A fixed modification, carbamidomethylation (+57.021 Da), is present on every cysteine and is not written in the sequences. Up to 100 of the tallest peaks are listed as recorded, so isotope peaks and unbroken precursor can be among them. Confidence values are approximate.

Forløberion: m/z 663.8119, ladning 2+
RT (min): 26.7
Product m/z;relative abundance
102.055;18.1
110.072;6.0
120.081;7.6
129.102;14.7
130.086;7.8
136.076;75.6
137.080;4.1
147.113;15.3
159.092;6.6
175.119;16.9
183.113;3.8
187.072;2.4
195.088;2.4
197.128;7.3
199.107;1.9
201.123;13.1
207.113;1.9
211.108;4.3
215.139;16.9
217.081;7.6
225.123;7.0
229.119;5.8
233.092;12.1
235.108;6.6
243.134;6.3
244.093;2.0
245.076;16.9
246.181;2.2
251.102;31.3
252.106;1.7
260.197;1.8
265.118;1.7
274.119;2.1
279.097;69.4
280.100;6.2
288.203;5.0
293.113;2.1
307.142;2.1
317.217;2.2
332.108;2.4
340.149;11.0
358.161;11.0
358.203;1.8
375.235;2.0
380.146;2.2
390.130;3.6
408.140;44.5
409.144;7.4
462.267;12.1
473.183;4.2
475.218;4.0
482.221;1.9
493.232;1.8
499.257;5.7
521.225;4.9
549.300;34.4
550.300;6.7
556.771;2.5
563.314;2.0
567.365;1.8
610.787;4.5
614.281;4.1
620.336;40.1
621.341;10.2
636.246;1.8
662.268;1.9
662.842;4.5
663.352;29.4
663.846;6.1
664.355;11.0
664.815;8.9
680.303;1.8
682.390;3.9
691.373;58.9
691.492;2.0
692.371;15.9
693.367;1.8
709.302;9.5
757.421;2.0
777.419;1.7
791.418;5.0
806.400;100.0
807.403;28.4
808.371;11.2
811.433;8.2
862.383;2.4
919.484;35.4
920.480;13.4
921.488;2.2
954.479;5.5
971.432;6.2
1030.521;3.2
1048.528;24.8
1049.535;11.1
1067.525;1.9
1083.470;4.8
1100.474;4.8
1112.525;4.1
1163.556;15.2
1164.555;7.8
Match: YDELDAASSSLR
Confidence in the match: 99%
Competing matches: none in contention
Modified residues: none
Error: -0.5 ppm
Intensity explained: 72%
From protein: Pleckstrin homology domain-containing family A member 6 (PLEKHA6, Q9Y2H5)
Organism: Homo sapiens
Observed mass: 1325.609 Da
Order taken from the database: none
Peak annotations: [(806.400, "y8"), (136.076, "imm. Y"), (279.097, "b2"), (691.373, "y7"), (408.140, "b3"), (620.336, "y6"), (919.484, "y9"), (549.300, "y5"), (251.102, "a2"), (807.403, "y8 isotope"), (1048.528, "y10"), (102.055, "imm. E"), (245.076, "internal-DE"), (215.139, "internal-EL-CO"), (175.119, "y1"), (692.371, "y7 isotope"), (1163.556, "y11"), (920.480, "y9 isotope"), (201.123, "internal-SL"), (462.267, "y4"), (1049.535, "y10 isotope"), (621.341, "y6 isotope"), (1164.555, "y11 isotope"), (217.081, "internal-DE-CO"), (409.144, "b3 isotope"), (225.123, "internal-EL-H2O"), (550.300, "y5 isotope"), (243.134, "internal-EL"), (280.100, "b2 isotope"), (288.203, "y2"), (521.225, "b4"), (137.080, "imm. Y isotope"), (183.113, "internal-SL-H2O"), (390.130, "b3-H2O"), (1030.521, "y10-H2O"), (187.072, "internal-DA"), (921.488, "y9 2nd isotope"), (380.146, "a3"), (375.235, "y3"), (636.246, "b5"), (493.232, "a4"), (252.106, "a2 isotope")]
Probably mixed in: EVEYVCELCK (2+, m/z 664.80): y1 147.113, b2 229.119, y2 307.142, b3 358.161, y5 709.302, y6 808.371, y7 971.432, y8 1100.474

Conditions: Biological source: Homo sapiens. Sample conditions: run type: fraction series; strain: Hep3B; material: cells; health: hepatocellular carcinoma; method: Q Exactive, data-dependent LC-MS/MS; fraction: fraction 20. Tandem mass spectra were obtained by HCD.